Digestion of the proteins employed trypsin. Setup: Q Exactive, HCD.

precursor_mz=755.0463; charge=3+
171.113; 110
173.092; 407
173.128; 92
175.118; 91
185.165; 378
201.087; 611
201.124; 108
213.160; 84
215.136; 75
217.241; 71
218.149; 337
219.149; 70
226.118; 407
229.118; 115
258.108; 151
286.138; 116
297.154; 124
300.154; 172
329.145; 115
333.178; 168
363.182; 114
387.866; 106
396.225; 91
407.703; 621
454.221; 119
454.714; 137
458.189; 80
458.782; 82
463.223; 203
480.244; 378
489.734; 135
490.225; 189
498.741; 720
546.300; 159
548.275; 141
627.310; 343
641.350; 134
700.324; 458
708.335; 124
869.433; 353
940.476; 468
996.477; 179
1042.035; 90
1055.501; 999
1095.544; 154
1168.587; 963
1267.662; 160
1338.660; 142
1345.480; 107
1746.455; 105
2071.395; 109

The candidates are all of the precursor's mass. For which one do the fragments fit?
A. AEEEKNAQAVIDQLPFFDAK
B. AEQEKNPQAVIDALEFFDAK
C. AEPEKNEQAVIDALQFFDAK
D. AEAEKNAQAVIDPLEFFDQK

Candidate B.

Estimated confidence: 0.99
Fragment ions:
* 218.149 = y2
* 333.178 = y3
* 480.244 = y4
* 627.310 = y5
* 869.433 = y7
* 940.476 = y8
* 1055.501 = y9
* 1168.587 = y10
* 1267.662 = y11
* 201.087 = b2
* 329.145 = b3
* 458.189 = b4
* 700.324 = b6
* 463.223 = b8 2+
* 996.477 = b9
* 498.741 = b9 2+
* 1095.544 = b10
* 548.275 = b10 2+
* 201.124 = y2-NH3
* 454.221 = b8-H2O 2+
* 454.714 = b8-NH3 2+
* 489.734 = b9-H2O 2+
* 490.225 = b9-NH3 2+
* 173.092 = a2
* 171.113 = int. AV
* 185.165 = int. VI-CO
* 213.160 = int. VI
* 226.118 = int. PQ
* 229.118 = int. ID
* 258.108 = int. EQ
* 297.154 = int. PQA
* 300.154 = int. IDA
* 396.225 = int. PQAV